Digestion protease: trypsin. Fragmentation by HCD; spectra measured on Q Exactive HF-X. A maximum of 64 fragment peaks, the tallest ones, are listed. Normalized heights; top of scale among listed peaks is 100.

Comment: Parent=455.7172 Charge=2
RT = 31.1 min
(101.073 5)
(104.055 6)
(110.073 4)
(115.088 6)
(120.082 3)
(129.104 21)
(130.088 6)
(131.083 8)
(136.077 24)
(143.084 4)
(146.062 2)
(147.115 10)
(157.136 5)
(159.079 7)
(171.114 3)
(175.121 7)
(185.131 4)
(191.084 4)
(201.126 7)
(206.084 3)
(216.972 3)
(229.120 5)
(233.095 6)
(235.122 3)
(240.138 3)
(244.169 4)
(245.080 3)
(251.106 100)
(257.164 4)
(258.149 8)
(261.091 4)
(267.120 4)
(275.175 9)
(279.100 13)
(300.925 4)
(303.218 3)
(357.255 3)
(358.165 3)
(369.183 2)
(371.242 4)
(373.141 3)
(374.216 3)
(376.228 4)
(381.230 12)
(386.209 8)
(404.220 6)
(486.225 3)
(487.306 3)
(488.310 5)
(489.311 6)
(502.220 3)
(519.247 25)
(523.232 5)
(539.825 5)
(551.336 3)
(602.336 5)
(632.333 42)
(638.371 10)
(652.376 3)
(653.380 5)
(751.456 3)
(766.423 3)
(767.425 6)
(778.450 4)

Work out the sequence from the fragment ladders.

Taking the precursor at m/z 455.7172 with its charge of 2+, we get a neutral mass of 909.420 Da.

In the y series, reading runs from the C-terminus and begins at water plus a proton (19.018):
y1 147.115: +128.097 = K
y2 275.175: +128.060 = Q
y3 404.220: +129.045 = E
y4 519.247: +115.027 = D
y5 632.333: +113.086 = L/I
Step from the last y ion to MH+: 278.09 = a gap that fits D + Y, or F + M, or M + M(+15.99) (order open)

Combined: [gap 278.09]LDEQK. These steps give only the mass of each gap. Mass does not tell L from I, so L stands for either.

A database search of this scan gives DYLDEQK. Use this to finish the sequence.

278.09 = DY (calculated 278.090)
Peptide mass: 909.408 Da (calculated).

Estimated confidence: 0.99
Identified fragments:
| m/z | ion |
|---|---|
| 101.07 | imm. Q |
| 129.10 | y1-H2O |
| 130.09 | y1-NH3 |
| 136.08 | imm. Y |
| 147.12 | y1 |
| 201.13 | int(LD-CO) |
| 229.12 | int(LD) |
| 245.08 | int(DE) |
| 251.11 | a2 |
| 257.16 | y2-H2O |
| 258.15 | y2-NH3 |
| 261.09 | b2-H2O |
| 275.18 | y2 |
| 279.10 | b2 |
| 358.17 | int(LDE) |
| 373.14 | int(DEQ) |
| 386.21 | y3-H2O |
| 404.22 | y3 |
| 486.23 | int(LDEQ) |
| 502.22 | y4-NH3 |
| 519.25 | y4 |
| 632.33 | y5 |
Apparently also in the isolation window: SALSGIPHK (2+, m/z 455.27): b2 159.08, y3 381.23, y5 551.34, y6 638.37, y7 751.46